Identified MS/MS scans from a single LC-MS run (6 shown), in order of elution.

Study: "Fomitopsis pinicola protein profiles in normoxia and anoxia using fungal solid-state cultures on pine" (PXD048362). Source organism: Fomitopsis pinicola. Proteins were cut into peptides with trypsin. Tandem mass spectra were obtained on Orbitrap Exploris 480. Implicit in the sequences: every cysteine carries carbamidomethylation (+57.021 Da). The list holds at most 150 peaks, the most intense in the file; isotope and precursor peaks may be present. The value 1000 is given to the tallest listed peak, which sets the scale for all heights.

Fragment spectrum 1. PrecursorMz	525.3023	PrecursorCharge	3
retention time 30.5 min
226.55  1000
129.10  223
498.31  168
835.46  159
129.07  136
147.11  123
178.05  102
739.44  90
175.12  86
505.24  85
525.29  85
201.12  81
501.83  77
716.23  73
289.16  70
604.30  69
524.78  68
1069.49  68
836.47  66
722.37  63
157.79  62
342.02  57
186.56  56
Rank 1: RILDIQPANIHQR 90%
Mods: none
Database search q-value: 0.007
Protein match: Fructose-1,6-bisphosphatase (FOMPIDRAFT_1024556, S8E531)
Precursor neutral mass: 1572.885 Da
Stretches of unproven order: R1-D4, I5-Q6, P7-Q12
Peaks accounted for: 498.31: b4; 835.46: y7; 739.44: b6; 175.12: y1

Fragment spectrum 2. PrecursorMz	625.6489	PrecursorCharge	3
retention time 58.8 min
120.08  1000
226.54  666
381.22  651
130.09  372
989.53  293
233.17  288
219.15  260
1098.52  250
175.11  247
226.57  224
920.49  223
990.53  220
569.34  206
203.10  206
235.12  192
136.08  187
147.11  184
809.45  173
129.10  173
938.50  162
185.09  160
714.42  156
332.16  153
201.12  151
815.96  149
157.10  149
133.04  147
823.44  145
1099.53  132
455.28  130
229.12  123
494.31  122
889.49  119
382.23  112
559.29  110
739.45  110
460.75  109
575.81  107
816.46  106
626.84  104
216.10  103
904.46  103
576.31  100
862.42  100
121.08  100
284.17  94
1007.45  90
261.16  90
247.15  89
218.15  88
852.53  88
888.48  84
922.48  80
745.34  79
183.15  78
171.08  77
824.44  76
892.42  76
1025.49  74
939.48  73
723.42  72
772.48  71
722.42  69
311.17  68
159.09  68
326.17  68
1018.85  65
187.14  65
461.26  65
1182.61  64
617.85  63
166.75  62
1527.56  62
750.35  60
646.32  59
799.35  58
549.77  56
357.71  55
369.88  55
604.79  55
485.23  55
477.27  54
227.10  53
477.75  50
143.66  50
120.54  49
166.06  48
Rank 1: TTFVNTLCESEVLPHK 99%
Mods: only the fixed ones
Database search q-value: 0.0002
Protein match: Septin-type G domain-containing protein (FOMPIDRAFT_1021904, S8EGC6)
Precursor neutral mass: 1873.925 Da
Stretches of unproven order: F3-L7, E11-V12
Peaks accounted for: 120.08: immonium F; 381.22: y3; 130.09: y1-NH3; 1098.52: y9; 175.11: a2; 920.49: y8-H2O; 203.10: b2; 147.11: y1; 809.45: y7; 129.10: y1-H2O; 938.50: y8; 185.09: b2-H2O; 332.16: b3-H2O; 133.04: immonium C(cam); 1099.53: y9 M+1; 494.31: y4; 382.23: y3 M+1; 460.75: y8-H2O++; 121.08: immonium F M+1; 284.17: y2; 722.42: y6; 646.32: b6-H2O; 549.77: y9++

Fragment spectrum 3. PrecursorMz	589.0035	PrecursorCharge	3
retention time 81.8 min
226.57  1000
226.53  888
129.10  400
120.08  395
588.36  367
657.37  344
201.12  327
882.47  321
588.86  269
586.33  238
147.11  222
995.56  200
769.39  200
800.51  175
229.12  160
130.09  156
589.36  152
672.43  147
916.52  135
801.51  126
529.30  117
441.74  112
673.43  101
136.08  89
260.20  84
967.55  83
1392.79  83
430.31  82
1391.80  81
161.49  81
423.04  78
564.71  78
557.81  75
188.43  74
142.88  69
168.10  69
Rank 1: ERADSPLLLIAGGLSPR 90%
Mods: none
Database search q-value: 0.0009
Protein match: Polyketide synthase (FOMPIDRAFT_55309, S8DP68)
Precursor neutral mass: 1763.989 Da
Stretches of unproven order: E1-L7, G13-R17
Peaks accounted for: 657.37: y7; 882.47: b8; 586.33: y6; 995.56: b9; 769.39: b7; 529.30: y5; 441.74: b8++; 1391.80: y14-NH3

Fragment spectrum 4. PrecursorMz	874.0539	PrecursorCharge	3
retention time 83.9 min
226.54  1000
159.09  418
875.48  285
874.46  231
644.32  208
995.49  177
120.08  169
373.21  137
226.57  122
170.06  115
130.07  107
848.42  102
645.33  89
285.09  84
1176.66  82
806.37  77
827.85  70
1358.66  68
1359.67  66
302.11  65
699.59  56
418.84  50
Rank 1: WDNCAYSIHDYSLFGFPSSPEK 90%
Mods: only the fixed ones
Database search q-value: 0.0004
Precursor neutral mass: 2619.140 Da
Stretches of unproven order: W1-D2, N3-D10, Y11-L13, G15-F16, P17-S19, P20-K22
Peaks accounted for: 159.09: immonium W; 644.32: y6; 995.49: y9; 120.08: immonium F; 373.21: y3; 848.42: y8; 645.33: y6 M+1; 1358.66: y12; 1359.67: y12 M+1; 302.11: b2

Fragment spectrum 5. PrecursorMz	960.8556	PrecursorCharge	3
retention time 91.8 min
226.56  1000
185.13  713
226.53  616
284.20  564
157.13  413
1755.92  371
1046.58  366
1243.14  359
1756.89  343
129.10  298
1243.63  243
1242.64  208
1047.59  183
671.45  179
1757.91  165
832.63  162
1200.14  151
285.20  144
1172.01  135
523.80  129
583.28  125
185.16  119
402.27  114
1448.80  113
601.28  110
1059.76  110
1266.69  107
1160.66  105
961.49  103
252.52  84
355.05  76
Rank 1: AIVLSGGGSAALKPSYFTNPYDGLVAALK 90%
Mods: none
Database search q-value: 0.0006
Protein match: beta-glucosidase (FOMPIDRAFT_80649, S8DU32)
Precursor neutral mass: 2879.545 Da
Stretches of unproven order: A1-I2, S5-K13, P14-N19, P20-D22, G23-V25, A26-K29
Peaks accounted for: 185.13: b2; 284.20: b3; 157.13: a2; 1755.92: y16; 1046.58: y10; 1243.14: y25++ M+1; 129.10: y1-H2O; 1242.64: y25++; 1047.59: y10 M+1; 671.45: y7; 285.20: b3 M+1; 523.80: y10++; 402.27: y4

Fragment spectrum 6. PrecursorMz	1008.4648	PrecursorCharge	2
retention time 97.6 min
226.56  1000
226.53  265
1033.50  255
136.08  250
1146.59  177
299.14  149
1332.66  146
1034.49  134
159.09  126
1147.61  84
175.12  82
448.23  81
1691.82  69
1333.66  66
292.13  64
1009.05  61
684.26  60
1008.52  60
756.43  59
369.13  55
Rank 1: YYGGNEWIDELEVLCR 90%
Mods: only the fixed ones
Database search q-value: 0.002
Precursor neutral mass: 2014.915 Da
Stretches of unproven order: Y1-E6, D9-V13, L14-C15
Peaks accounted for: 1033.50: y8; 136.08: immonium Y; 1146.59: y9; 299.14: a2; 1332.66: y10; 159.09: immonium W; 175.12: y1; 448.23: y3; 1333.66: y10 M+1; 684.26: b6